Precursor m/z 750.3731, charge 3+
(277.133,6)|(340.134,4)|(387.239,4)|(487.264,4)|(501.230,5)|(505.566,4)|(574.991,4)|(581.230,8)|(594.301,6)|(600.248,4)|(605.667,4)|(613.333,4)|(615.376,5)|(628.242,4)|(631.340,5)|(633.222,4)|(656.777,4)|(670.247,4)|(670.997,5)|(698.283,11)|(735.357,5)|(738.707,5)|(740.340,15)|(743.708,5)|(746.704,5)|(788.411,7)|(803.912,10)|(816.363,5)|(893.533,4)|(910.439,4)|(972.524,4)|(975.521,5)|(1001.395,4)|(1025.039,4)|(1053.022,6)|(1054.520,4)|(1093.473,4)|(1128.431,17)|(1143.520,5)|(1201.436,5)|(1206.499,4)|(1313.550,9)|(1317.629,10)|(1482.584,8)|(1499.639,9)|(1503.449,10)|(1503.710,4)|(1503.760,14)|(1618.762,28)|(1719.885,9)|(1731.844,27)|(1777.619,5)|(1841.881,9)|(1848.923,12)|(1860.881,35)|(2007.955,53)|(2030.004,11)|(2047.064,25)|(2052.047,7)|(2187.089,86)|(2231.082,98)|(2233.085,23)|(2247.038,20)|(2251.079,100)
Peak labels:
- b4-NH3, 501.230
- b5-H2O, 613.333
- b5, 631.340
- b7-NH3, 816.363
- y9, 972.524
- y12, 1317.629
- y14, 1503.760
- y15, 1618.762
- y16, 1731.844
- y17, 1860.881
- y18, 2007.955
Assignment: QLFEIDSVDTEGKGDIQQAR
Confidence: 0.90
Not ruled out: none
Modifications: none
Monoisotopic mass: 2248.0972 Da
Error: +0.1 ppm
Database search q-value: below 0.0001
Protein match: BAG family molecular chaperone regulator 5 (BAG5, Q9UL15)
Location: 49-68
Neutral mass: 2248.097 Da

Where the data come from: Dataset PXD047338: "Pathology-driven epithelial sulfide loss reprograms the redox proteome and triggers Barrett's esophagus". Species: Homo sapiens. The sample: material: esophageal biopsy. The peptides result from digestion with trypsin. MS instrument: timsTOF Pro 2.